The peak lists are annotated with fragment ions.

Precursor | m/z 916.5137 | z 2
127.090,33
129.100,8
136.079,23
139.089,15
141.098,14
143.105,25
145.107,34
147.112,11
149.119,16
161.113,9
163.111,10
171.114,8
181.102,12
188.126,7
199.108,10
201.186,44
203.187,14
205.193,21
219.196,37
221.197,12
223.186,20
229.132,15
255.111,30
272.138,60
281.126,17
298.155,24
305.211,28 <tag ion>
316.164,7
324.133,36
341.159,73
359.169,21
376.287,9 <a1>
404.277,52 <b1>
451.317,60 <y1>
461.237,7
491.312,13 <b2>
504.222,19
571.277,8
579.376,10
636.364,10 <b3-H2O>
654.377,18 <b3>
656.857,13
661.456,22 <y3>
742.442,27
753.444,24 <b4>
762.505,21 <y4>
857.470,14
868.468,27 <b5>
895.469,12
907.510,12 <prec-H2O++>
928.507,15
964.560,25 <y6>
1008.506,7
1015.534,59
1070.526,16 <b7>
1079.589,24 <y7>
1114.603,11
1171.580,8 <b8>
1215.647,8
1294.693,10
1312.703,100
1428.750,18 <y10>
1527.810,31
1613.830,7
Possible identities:
* [+304.2054]-VSYVN[+0.9840]SDTPLK[+304.2054] 99%
Chemical formula: C68[13C]14H134N18[15N]2O26; Error: -3.3 ppm; Cleavages seen: 8 of 10; Neutral mass: 1831.013 Da

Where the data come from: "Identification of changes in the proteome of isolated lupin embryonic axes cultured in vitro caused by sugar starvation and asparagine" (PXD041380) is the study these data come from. Species listed for the study: Lupinus albus and Lupinus mutabilis. The study asks how sugar starvation and asparagine feeding change the proteome of lupin embryonic axes, with a focus on lipid breakdown, peroxisomes and autophagy. Embryonic axes of white lupin and Andean lupin were isolated from imbibed seeds and cultured for 96 h in the dark on Heller medium with or without 60 mM sucrose, each with or without 35 mM asparagine. Proteins were compared by multiplexed iTRAQ labelling in three independent experiments. Sample details: material: embryonic axes; time: 96 h in vitro culture; medium: Heller medium. Peptides were generated by digestion with trypsin. Instrument for these spectra: Q Exactive.